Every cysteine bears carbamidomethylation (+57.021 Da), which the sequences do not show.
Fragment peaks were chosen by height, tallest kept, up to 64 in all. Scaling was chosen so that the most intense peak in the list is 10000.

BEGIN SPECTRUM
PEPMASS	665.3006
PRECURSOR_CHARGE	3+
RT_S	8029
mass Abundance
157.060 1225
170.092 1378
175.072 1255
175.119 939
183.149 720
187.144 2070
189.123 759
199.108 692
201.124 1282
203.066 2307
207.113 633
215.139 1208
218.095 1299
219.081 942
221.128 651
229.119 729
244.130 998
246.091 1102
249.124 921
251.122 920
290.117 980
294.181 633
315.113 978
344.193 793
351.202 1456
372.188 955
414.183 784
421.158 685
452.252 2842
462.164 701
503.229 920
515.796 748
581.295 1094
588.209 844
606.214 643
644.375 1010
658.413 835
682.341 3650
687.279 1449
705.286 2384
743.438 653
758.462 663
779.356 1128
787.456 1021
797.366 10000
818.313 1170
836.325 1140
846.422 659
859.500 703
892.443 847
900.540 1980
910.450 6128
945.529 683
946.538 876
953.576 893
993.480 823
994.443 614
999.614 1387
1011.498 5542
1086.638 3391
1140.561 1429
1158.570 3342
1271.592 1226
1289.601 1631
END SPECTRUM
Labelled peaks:
294.181: y2
351.202: y3
452.252: y4
581.295: y5
682.341: y6
797.366: y7
910.450: y8
1011.498: y9
1158.570: y10
1289.601: y11
203.066: b2
462.164: b5
606.214: b7
705.286: b8
836.325: b9
779.356: y7-H2O
892.443: y8-H2O
993.480: y9-H2O
1140.561: y10-H2O
1271.592: y11-H2O
588.209: b7-H2O
687.279: b8-H2O
818.313: b9-H2O
175.072: a2
187.144: int(TL-CO)
201.124: int(LD-CO)
215.139: int(TL)
221.128: int(FT-CO)
229.119: int(LD)
244.130: int(SGV)
249.124: int(FT)
Proposed sequence: SDMGASGVMFTLDTETGFK
Probability correct: 99%
Lower-ranked matches: n/a
Molecular formula: C85H132N20O31S2
Monoisotopic mass: 1992.8809 Da
Precursor error: -0.5 ppm
Intensity explained: 65%
Taxon: Aquifex aeolicus
Precursor neutral mass: 1992.880 Da

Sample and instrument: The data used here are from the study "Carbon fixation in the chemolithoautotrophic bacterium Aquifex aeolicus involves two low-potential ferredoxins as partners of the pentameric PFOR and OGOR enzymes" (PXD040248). Source organism: Aquifex aeolicus. Conditions of this sample: strain: VF5; material: cells; medium: SME mineral medium with thiosulfate under H2/CO2; time: late exponential phase; extract: total protein extract (5% SDS), S-Trap digestion. Digestion was done with trypsin. Measured on Q Exactive (HCD).